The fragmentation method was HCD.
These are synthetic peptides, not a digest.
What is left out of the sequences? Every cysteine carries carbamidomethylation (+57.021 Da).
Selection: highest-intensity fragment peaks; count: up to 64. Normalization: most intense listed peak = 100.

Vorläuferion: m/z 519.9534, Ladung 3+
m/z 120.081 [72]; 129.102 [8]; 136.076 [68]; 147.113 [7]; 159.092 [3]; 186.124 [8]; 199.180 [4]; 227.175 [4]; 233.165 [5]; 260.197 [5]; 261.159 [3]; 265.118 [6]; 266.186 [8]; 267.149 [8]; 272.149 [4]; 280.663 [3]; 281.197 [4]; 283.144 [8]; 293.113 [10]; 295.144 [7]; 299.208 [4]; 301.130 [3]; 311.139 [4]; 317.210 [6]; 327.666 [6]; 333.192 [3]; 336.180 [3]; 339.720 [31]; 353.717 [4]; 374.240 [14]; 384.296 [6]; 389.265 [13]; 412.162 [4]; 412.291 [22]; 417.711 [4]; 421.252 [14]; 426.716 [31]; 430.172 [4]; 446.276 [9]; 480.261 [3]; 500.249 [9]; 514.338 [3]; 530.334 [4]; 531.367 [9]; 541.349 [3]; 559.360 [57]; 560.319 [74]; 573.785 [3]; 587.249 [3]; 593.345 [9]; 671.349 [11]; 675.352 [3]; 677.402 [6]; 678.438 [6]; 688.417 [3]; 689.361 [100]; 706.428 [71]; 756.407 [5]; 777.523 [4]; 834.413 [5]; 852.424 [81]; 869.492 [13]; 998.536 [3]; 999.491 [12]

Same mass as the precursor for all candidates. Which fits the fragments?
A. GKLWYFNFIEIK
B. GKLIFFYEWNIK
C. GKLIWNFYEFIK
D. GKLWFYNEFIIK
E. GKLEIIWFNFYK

Result: B, GKLIFFYEWNIK. Number of matched b and y ions: 4 for A, 19 for B, 6 for C, 4 for D and 3 for E.

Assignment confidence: 99%
Matched peaks: imm. F at 120.081 | y1-H2O at 129.102 | imm. Y at 136.076 | y1 at 147.113 | imm. W at 159.092 | b2 at 186.124 | LI-CO internal at 199.180 | LI internal at 227.175 | IF-CO internal at 233.165 | y2 at 260.197 | IF internal at 261.159 | YE-CO internal at 265.118 | FF-CO internal at 267.149 | y4-NH3 2+ at 272.149 | y4 2+ at 280.663 | b3-H2O at 281.197 | FY-CO internal at 283.144 | YE internal at 293.113 | FF internal at 295.144 | b3 at 299.208 | WN internal at 301.130 | FY internal at 311.139 | y5-H2O 2+ at 336.180 | b6 2+ at 353.717 | y3 at 374.240 | a4 at 384.296 | EWN-H2O internal at 412.162 | b4 at 412.291 | y6-H2O 2+ at 417.711 | y6 2+ at 426.716 | EWN internal at 430.172 | y7 2+ at 500.249 | a5 at 531.367 | b5-H2O at 541.349 | b5 at 559.360 | y4 at 560.319 | y8 2+ at 573.785 | FFYE internal at 587.249 | y5-H2O at 671.349 | a6 at 678.438 | b6-H2O at 688.417 | y5 at 689.361 | b6 at 706.428 | y6-H2O at 834.413 | y6 at 852.424 | b7 at 869.492 | b8 at 998.536 | y7 at 999.491